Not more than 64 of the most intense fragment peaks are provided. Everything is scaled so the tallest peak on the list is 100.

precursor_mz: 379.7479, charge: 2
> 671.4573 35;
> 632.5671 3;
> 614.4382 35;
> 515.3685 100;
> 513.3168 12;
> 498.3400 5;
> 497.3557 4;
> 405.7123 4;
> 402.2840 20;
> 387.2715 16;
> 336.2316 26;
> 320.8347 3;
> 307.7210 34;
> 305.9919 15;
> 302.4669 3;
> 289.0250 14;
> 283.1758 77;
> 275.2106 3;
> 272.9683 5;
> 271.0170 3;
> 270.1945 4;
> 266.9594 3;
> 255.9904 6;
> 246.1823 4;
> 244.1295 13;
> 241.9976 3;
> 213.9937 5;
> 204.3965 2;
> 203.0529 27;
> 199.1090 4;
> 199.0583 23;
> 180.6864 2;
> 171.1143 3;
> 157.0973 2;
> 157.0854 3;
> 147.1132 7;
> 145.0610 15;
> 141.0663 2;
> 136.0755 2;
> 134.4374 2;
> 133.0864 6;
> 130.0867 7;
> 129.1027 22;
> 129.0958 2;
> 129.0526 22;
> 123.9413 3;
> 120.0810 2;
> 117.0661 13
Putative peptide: SGVIRVK - 0.99
Calculated monoisotopic mass: 757.4810 Da; Precursor error: +0.3 ppm; Matched intensity: 57%; Source protein: Phosphatidylcholine transfer protein (PCTP, Q9UKL6); Position in protein: 147-153; Species: Homo sapiens; Neutral mass: 757.481 Da; Order not shown by the fragments: none
Assigned peaks: 117.0661 a2, 129.1027 y1-18, 130.0867 y1-17, 145.0610 b2, 147.1132 y1, 157.0973 internal GV, 244.1295 b3, 246.1823 y2, 270.1945 internal IR, 307.7210 y5^2+, 336.2316 y6^2+, 402.2840 y3, 497.3557 y4-18, 498.3400 y4-17, 513.3168 b5, 515.3685 y4, 614.4382 y5, 671.4573 y6

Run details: The sample comes from Homo sapiens. The peptides come from proteins digested with trypsin. Fragmentation technique: HCD.